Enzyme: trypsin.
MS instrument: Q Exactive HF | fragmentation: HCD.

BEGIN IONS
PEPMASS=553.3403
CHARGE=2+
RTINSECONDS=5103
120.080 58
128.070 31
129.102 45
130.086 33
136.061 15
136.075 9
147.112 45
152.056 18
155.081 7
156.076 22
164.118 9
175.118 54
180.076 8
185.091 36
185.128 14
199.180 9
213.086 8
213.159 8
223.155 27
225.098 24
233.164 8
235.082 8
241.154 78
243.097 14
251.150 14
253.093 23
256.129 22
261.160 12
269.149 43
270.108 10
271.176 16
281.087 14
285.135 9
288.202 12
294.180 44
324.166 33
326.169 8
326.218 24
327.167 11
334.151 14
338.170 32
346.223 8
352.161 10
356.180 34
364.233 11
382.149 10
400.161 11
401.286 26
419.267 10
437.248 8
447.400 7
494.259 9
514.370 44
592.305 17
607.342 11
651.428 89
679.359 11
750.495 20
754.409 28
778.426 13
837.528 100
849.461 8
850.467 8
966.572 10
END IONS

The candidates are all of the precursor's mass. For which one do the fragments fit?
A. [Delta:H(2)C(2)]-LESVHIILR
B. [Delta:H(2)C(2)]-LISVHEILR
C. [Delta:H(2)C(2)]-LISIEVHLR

A
Ion types: b and y; matched: 13 for A, 4 for B and 3 for C.

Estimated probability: 90%
What each peak is:
175.118 y1
223.155 internal-HI-CO
241.154 a2
251.150 internal-HI
269.149 b2
271.176 y2-NH3
288.202 y2
324.166 internal-SVH
326.218 y5++
338.170 b3-H2O
356.180 b3
364.233 internal-HII
401.286 y3
419.267 y7++
437.248 internal-SVHI
514.370 y4
592.305 b5
651.428 y5
750.495 y6
837.528 y7
966.572 y8